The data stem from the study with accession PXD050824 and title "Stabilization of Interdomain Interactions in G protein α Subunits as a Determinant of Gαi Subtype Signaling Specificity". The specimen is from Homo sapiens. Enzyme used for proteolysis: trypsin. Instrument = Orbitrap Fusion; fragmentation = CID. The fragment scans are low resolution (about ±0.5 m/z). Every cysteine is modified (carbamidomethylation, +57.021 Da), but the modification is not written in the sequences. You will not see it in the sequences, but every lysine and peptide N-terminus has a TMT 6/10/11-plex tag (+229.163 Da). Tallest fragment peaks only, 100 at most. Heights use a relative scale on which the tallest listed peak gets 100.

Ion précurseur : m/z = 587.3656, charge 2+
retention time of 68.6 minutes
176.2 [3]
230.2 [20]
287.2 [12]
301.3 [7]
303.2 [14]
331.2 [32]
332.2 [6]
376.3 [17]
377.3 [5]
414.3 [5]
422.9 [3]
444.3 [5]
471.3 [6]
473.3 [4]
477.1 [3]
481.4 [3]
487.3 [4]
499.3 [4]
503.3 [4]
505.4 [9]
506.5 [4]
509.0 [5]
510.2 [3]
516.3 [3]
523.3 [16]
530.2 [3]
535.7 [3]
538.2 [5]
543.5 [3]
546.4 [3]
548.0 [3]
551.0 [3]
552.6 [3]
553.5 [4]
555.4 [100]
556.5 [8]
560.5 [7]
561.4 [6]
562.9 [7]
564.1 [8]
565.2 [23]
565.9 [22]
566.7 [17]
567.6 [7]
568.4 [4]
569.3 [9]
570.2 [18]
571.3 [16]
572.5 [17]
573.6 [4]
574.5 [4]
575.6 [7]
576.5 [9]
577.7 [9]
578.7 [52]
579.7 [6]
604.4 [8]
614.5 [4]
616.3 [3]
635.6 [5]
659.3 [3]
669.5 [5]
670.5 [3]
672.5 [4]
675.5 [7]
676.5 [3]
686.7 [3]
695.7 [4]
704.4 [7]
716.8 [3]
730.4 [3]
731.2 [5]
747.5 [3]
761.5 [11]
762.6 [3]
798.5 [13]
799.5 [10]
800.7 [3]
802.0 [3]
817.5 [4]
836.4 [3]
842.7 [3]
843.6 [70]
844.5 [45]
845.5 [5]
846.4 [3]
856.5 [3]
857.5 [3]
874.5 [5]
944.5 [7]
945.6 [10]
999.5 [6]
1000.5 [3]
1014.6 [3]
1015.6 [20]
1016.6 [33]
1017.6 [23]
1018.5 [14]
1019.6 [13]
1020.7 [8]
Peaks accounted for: 376.3 (y1); 505.4 (y2); 604.4 (y3); 675.5 (y4); 843.6 (y6); 331.2 (b1); 499.3 (b3); 669.5 (b5); 798.5 (b6); 487.3 (y2-H2O); 481.4 (b3-H2O); 303.2 (a1); 471.3 (a3); 578.7 (p-H2O^2); 377.3 (y1 M+1); 670.5 (b5 M+1); 676.5 (y4 M+1); 844.5 (y6 M+1)
Putative peptide: TPAAVEK (85%); something else (15%)
Elemental formula: C47[13C]8H94N10[15N]2O15 | Monoisotopic mass: 1172.7171 Da | Error: -0.4 ppm | Bond coverage: 5 of 6 | Protein match: Protein FAM219B (FAM219B, Q5XKK7) | Neutral mass: 1172.717 Da | Order not fixed by the main ion series: P2-A3